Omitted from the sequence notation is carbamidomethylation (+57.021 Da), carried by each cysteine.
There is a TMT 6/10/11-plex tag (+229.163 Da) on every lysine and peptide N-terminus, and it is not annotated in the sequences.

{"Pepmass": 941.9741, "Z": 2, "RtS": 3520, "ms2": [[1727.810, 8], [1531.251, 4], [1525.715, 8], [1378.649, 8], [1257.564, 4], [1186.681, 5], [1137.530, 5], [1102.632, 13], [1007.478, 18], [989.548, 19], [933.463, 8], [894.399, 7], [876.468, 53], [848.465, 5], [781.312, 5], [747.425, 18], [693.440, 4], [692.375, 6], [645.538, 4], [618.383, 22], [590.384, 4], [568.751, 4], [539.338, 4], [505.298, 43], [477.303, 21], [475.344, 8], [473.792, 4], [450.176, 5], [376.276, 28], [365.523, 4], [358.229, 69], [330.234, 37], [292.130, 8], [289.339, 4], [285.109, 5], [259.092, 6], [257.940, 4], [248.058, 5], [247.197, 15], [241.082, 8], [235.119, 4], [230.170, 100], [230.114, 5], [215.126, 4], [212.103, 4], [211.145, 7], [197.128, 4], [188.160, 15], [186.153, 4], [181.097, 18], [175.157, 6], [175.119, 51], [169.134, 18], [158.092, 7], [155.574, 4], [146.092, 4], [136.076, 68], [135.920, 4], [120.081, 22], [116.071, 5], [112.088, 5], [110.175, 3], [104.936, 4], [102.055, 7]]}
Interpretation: QFLEELLTTQ[Deamidated]CDR, 95%
Neutral mass: 1881.934 Da
Residues whose order the peaks leave open: T8-Q10, C11-D12
Explained peaks: y1 (175.119); y3 (450.176); y6 (781.312); y7 (894.399); y8 (1007.478); y11 (1378.649); y12 (1525.715); b1 (358.229); b2 (505.298); b3 (618.383); b4 (747.425); b5 (876.468); b6 (989.548); b7 (1102.632); y1-NH3 (158.092); a1 (330.234); a2 (477.303); a3 (590.384); a5 (848.465); precursor-NH3++ (933.463); EE-H2O internal (241.082); EE internal (259.092); imm(E) (102.055); imm(R-NH3) (112.088); imm(F) (120.081); whole tag (230.170)

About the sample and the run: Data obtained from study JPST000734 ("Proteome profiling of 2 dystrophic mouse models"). Sampled organism(s): Mus musculus. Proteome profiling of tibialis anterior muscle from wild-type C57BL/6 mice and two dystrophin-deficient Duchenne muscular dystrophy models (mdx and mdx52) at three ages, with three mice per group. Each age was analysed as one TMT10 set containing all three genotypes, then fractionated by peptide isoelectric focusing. Sample conditions: strain: C57BL/6 background; material: tibialis anterior muscle; health: mixed: healthy and Duchenne muscular dystrophy models; time: 16 weeks of age; multiplexed genotypes: wild type, mdx, mdx52 (3 mice each); fraction: IEF fraction 01. The enzyme used for digestion was trypsin. Spectra from Q Exactive, fragmentation method HCD.